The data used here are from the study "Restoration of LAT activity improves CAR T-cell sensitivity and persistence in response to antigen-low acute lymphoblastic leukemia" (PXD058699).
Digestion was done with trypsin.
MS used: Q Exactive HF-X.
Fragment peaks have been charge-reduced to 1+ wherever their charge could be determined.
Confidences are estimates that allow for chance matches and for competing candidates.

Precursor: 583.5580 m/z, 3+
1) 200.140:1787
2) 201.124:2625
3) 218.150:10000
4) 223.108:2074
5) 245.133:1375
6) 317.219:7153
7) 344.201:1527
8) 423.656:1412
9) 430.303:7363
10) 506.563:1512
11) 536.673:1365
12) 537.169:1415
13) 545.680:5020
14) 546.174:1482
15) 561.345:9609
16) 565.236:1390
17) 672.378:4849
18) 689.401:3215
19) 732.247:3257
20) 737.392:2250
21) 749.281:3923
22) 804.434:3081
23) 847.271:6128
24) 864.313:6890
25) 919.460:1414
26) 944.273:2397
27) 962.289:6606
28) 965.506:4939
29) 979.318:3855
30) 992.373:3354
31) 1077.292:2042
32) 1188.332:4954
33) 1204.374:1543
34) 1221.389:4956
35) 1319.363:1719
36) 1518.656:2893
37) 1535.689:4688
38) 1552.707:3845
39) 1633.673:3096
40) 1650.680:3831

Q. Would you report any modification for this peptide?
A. The answer is yes: phosphorylation on S4 and phosphorylation on S6.

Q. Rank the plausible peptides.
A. KDHS[+79.9663]DS[+79.9663]DDQMLVAK, probability 0.99

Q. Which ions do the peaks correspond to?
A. 218.15 -> y2, 317.22 -> y3, 430.30 -> y4, 561.35 -> y5, 689.40 -> y6, 804.43 -> y7, 919.46 -> y8, 1188.33 -> b9, 1319.36 -> b10, 200.14 -> y2-H2O, 201.12 -> y2-NH3, 672.38 -> y6-NH3, 565.24 -> b5-H3PO4, 847.27 -> b7-H3PO4, 962.29 -> b8-H3PO4, 545.68 -> b9-H3PO4^2, 1221.39 -> b10-H3PO4, 245.13 -> internal ML, 344.20 -> internal MLV

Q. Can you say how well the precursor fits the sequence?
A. The mass error is -0.2 ppm, as the calculated m/z is 583.5581.